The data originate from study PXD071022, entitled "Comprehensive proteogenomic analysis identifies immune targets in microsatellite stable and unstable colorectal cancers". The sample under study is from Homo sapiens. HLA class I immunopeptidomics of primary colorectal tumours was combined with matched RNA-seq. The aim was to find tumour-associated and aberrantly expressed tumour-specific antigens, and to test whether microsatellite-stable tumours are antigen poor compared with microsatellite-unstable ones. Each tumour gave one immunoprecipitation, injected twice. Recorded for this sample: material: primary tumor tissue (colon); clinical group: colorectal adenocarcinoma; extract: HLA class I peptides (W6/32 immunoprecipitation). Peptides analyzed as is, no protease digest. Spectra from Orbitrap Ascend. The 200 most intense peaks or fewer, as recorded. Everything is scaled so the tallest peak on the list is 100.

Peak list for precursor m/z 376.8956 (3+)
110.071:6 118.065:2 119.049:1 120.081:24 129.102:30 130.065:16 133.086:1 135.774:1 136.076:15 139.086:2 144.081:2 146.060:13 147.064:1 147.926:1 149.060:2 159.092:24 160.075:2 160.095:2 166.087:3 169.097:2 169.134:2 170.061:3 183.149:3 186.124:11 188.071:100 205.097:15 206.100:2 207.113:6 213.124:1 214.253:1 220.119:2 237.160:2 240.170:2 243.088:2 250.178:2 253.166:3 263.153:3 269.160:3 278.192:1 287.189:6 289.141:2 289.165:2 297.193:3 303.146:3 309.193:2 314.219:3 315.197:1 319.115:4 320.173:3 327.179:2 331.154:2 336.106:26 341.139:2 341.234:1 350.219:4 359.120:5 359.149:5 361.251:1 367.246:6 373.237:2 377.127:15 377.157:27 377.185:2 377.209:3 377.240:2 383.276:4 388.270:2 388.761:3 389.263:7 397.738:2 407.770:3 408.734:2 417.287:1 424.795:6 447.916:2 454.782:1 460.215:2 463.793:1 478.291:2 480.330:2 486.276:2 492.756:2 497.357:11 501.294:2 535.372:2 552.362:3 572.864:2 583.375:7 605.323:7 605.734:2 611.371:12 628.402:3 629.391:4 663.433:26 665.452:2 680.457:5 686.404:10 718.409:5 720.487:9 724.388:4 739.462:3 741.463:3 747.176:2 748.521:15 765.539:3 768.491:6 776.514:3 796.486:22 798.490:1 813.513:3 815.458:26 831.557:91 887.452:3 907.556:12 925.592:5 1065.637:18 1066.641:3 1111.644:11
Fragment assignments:
- y1+ +W, 205.097
- y4+ +RIM, 605.323
- y5+ +I, 718.409
- y6+ +P, 815.458
- b2+ +KG, 186.124
- b3+ +K, 314.219
- b6+ +PIR, 680.457
- b2-NH3+, 169.097
- b3-NH3+, 297.193
- b6-NH3+, 663.433
- b7-NH3+, 776.514
- b7-H2O++, 388.270
- b7-NH3++, 388.761
- b8-NH3+, 907.556
- imm(W), 159.092
- imm(W) iso1, 160.095
- y1+ iso1, 206.100
Call: KGKPIRIMW
Probability correct: 0.99
Modified residues: none
Elemental formula: C53H89N15O10S
Error: +1.1 ppm
Bonds covered: 6 of 8
Protein match: Polyadenylate-binding protein 4 (PABPC4, Q13310)
Protein positions: 78-86
Residues the ladder does not order: K1-G2, I7-M8